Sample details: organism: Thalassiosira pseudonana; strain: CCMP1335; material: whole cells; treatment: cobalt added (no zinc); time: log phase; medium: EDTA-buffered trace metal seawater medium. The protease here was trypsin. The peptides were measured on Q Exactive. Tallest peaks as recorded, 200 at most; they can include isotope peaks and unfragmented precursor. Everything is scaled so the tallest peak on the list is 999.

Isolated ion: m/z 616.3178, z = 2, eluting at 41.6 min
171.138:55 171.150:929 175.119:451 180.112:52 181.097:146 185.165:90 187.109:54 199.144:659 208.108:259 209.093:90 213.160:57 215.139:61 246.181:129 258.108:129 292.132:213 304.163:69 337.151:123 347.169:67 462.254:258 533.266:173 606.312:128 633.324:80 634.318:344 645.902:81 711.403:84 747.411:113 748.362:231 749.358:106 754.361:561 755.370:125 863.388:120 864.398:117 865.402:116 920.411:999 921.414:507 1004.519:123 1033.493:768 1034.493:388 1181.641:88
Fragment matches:
  920.411 y9
  171.150 a2
  1033.493 y10
  199.144 b2
  921.414 y9 M+1
  175.119 y1
  1034.493 y10 M+1
  634.318 y6
  748.362 y7
  533.266 y5
  863.388 y8
  864.398 y8 M+1
  865.402 y8 M+2
  185.165 int VI-CO
  347.169 y3
  213.160 int VI
  187.109 int SV
Top hit: VVIGDNTSVGDR, 0.99
Modified residues: none | Elemental formula: C50H86N16O20 | Monoisotopic mass: 1230.6204 Da | Cleavages seen: 8 of 11 | Measured neutral mass: 1230.621 Da | Order not shown by the fragments: S8-V9, G10-D11